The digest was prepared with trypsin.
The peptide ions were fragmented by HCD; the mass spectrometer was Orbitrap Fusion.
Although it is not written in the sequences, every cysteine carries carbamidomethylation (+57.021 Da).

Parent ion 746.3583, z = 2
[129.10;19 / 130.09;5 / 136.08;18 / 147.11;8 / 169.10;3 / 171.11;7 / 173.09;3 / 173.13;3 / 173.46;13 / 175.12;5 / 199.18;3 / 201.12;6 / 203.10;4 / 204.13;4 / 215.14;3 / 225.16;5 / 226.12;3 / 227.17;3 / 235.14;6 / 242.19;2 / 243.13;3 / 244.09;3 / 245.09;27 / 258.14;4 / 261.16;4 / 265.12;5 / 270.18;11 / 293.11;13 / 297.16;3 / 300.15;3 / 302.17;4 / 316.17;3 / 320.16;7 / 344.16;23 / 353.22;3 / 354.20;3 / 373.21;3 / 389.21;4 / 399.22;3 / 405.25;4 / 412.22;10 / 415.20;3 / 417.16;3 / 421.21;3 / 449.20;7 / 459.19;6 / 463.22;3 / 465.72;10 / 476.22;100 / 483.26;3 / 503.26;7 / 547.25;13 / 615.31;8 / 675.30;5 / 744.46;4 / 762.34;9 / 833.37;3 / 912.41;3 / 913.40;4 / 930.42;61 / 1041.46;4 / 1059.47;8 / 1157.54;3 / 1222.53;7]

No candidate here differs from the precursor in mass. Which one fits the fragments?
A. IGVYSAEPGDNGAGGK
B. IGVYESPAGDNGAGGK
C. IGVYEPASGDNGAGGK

C
How many b and y ions match? 10 for A, 12 for B and 14 for C.

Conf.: 0.99
Fragment annotation:
y1-H2O 129.10
y1-NH3 130.09
immonium Y 136.08
y1 147.11
b2 171.11
y2 204.13
a3 242.19
y3 261.16
b3 270.18
internal GVY 320.16
y5 389.21
internal GVYE 449.20
y11 2+ 465.72
y6 503.26
y8 675.30
y9 762.34
y10 833.37
y11-H2O 912.41
y11-NH3 913.40
y11 930.42
y12-H2O 1041.46
y12 1059.47
y13 1222.53